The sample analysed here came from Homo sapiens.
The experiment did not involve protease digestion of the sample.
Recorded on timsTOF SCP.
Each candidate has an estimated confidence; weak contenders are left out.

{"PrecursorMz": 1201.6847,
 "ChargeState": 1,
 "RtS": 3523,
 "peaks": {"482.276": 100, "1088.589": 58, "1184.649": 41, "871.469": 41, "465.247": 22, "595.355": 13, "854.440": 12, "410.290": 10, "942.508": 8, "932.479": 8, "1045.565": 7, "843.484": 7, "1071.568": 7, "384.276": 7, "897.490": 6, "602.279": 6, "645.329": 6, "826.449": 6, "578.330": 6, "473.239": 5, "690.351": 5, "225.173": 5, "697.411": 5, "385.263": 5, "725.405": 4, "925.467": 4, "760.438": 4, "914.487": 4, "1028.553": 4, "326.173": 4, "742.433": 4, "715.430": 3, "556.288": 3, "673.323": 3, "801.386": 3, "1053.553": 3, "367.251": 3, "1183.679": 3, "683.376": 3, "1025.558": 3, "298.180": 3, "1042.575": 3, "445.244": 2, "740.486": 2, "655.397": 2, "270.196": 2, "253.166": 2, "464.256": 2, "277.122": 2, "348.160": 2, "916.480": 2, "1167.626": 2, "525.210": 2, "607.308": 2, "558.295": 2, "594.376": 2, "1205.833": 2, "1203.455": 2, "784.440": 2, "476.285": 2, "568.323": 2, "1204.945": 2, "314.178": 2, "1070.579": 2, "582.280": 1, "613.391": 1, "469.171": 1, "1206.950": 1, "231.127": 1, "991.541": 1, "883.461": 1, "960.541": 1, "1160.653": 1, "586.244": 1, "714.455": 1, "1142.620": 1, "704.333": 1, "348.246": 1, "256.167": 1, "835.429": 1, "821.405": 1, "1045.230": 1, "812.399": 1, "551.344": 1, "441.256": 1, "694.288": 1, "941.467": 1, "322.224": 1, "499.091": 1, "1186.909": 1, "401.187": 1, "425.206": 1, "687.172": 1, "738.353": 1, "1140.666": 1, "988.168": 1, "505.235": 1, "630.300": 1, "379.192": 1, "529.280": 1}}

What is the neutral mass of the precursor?
It comes to 1200.677 Da, via (m/z − 1.00728) × 1.

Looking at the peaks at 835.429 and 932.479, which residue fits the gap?
A gap of 97.050 fits proline (P), residue mass 97.053.

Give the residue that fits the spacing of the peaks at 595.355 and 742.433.
The gap is 147.078, which matches phenylalanine (F), residue mass 147.068.

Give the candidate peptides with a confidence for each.
RLPDIFEAQI (confidence 0.90)

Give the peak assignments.
270.196 [b2+] | 277.122 [int. FE] | 326.173 [int. LPD] | 348.160 [int. FEA] | 367.251 [b3+] | 473.239 [int. PDIF] | 482.276 [b4+] | 505.235 [int. DIFE] | 578.330 [b5-NH3+] | 595.355 [b5+] | 602.279 [int. PDIFE] | 607.308 [y5+] | 673.323 [int. PDIFEA] | 725.405 [b6-NH3+] | 742.433 [b6+] | 835.429 [y7+] | 843.484 [a7+] | 854.440 [b7-NH3+] | 871.469 [b7+] | 914.487 [y8-H2O+] | 925.467 [b8-NH3+] | 932.479 [y8+] | 942.508 [b8+] | 1028.553 [y9-NH3+] | 1042.575 [a9+] | 1045.565 [y9+] | 1053.553 [b9-NH3+] | 1070.579 [b9+] | 1183.679 [prec-H2O+] | 1184.649 [prec-NH3+]

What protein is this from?
Keratin, type II cytoskeletal 7 (KRT7, P08729), residues 136 to 145.

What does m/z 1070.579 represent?
The peak at m/z 1070.579 is assigned to b9+, which represents the first 9 residues (RLPDIFEAQ), charge 1+.

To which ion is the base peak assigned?
m/z 482.276 is labelled b4+, which refers to the first 4 residues (RLPD), charge 1+.